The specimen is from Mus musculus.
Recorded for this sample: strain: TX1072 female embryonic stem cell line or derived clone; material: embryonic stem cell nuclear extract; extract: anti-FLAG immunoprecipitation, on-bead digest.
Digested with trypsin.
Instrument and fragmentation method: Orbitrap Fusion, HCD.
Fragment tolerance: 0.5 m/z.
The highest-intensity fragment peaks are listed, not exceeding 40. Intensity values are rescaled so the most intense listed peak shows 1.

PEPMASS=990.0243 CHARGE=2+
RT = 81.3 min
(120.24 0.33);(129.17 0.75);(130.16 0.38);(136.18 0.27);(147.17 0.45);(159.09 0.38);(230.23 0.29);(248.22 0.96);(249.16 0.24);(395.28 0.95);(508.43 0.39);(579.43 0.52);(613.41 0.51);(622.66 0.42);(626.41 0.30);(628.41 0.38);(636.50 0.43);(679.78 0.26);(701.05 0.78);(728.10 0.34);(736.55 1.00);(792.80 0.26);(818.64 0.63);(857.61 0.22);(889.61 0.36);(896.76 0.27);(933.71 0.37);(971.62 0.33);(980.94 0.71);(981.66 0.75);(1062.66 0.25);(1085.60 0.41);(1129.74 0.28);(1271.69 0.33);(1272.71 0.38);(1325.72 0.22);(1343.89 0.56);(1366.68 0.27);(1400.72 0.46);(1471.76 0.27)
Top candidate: ITELRPFNNWEALFTK, probability 99%
Calculated mass: 1978.0312 Da
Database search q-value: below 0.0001
Measured neutral mass: 1978.034 Da
Assignments: 147.17 [y1]; 248.22 [y2]; 395.28 [y3]; 508.43 [y4]; 579.43 [y5]; 1366.68 [y11]; 818.64 [y13 2+]; 933.71 [y15 2+]; 613.41 [b5]; 857.61 [b7]; 971.62 [b8]; 1085.60 [b9]; 1271.69 [b10]; 636.50 [b10 2+]; 1400.72 [b11]; 701.05 [b11 2+]; 1471.76 [b12]; 736.55 [b12 2+]; 129.17 [y1-H2O]; 230.23 [y2-H2O]; 626.41 [y10-H2O 2+]; 980.94 [p-H2O 2+]; 120.24 [imm(F)]; 159.09 [imm(W)]